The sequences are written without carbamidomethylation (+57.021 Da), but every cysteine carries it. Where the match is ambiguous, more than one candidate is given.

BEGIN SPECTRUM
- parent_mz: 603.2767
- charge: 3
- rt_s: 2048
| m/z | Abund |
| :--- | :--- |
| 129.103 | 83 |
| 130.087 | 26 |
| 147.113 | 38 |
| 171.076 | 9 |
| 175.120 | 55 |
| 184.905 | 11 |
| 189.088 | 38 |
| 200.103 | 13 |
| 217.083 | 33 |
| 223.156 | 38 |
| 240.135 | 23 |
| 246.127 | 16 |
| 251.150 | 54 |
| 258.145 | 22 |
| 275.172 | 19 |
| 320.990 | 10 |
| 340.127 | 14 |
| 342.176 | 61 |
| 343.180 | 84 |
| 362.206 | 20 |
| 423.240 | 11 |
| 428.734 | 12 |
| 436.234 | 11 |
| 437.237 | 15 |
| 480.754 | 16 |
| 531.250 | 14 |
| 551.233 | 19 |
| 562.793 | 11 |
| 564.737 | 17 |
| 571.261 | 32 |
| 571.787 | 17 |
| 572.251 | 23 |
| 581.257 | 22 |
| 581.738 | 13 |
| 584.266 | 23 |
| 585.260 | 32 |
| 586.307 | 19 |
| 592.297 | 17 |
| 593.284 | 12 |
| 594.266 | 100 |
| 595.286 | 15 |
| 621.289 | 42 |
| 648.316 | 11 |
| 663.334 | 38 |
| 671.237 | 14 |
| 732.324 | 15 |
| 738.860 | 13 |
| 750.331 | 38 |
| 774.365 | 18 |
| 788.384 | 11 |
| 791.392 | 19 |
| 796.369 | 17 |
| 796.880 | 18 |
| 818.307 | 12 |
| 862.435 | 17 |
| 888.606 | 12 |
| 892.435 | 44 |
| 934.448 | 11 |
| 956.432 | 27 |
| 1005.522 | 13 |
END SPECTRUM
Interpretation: SEN[+0.9840]SHDFKAQATESQK
ID confidence: 0.98
Modifications: deamidation on N3; Molecular formula: C74H114N22O31; Monoisotopic mass: 1806.8020 Da; Precursor mass error: +3.4 ppm; Matched intensity: 32%; Bond coverage: 10 of 15; Protein match: LIM domain and actin-binding protein 1 (Lima1, Q9ERG0); Protein's organism: Mus musculus; Observed mass: 1806.808 Da
Labelled peaks:
147.113 y1
275.172 y2
362.206 y3
246.127 y4++
592.297 y5
663.334 y6
791.392 y7
862.435 y8
738.860 y13++
796.369 y14++
531.250 y14+++
217.083 b2
129.103 y1-H2O
130.087 y1-NH3
258.145 y2-NH3
774.365 y7-NH3
564.737 b10-NH3++
189.088 a2
340.127 internal N[+0.9840]SH

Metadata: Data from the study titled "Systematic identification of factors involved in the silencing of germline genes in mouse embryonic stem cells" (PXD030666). Sample from Mus musculus. Sample details: material: embryonic stem cells; genotype: Usp7 knockout; treatment: anti-USP7 immunoprecipitation; extract: USP7 immunoprecipitate. Protein cleavage by trypsin. MS used: Q Exactive Plus.